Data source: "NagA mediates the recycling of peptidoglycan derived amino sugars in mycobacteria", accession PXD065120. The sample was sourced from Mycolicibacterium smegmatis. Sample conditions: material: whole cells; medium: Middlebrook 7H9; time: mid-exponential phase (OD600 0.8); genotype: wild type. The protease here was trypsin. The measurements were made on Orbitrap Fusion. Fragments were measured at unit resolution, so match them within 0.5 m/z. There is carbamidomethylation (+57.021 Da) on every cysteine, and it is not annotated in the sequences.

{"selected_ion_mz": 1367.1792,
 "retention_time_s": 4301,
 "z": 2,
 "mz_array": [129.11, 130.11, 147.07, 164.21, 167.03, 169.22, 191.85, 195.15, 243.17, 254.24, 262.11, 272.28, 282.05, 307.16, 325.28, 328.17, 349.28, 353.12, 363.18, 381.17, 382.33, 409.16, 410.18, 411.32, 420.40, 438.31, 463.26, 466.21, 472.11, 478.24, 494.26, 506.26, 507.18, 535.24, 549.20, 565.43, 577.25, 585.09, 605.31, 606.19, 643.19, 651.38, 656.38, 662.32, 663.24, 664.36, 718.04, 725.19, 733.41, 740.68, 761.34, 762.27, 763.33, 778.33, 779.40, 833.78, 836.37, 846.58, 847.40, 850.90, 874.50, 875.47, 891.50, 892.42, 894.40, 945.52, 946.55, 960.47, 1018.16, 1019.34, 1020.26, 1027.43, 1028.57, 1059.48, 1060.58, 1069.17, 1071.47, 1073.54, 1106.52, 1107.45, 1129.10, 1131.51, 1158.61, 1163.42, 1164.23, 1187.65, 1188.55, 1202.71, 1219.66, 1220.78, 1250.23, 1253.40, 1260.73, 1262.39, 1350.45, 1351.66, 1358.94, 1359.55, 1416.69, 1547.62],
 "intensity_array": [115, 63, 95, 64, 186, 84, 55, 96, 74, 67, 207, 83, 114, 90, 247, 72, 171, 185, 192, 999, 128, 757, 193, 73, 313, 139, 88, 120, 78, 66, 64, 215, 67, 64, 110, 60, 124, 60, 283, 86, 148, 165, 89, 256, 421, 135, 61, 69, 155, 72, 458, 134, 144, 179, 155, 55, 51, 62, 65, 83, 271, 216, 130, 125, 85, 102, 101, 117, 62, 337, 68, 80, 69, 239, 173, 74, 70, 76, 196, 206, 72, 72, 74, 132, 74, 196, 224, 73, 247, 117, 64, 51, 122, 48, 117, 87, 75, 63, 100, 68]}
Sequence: VDGHPVGVIANQPMVLSGAIDNEASDK
Certainty: 0.99
Modified residues: none | Chemical formula: C116H189N33O41S | Theoretical neutral mass: 2732.3439 Da | Bond coverage: 20 of 26 | From protein: Propionyl-CoA carboxylase beta chain (MSMEG_6391, A0R616) | Protein's organism: Mycolicibacterium smegmatis | Measured neutral mass: 2732.344 Da | Order not shown by the fragments: V1-H4, P13-V15, G18-A19
Fragment annotation:
129.11,y1-H2O
147.07,y1
254.24,b3-H2O
262.11,y2
349.28,y3
381.17,a4
409.16,b4
410.18,b4 iso1
420.40,y4
478.24,a5
506.26,b5
507.18,b5 iso1
549.20,y5
577.25,a6
605.31,b6
606.19,b6 iso1
662.32,b7
663.24,y6
664.36,y6 iso1
733.41,a8
761.34,b8
762.27,b8 iso1
778.33,y7
846.58,a9
874.50,b9
891.50,y8
945.52,b10
1019.34,y10
1020.26,y10 iso1
1059.48,b11
1060.58,b11 iso1
1106.52,y11
1187.65,b12
1219.66,y12
1220.78,y12 iso1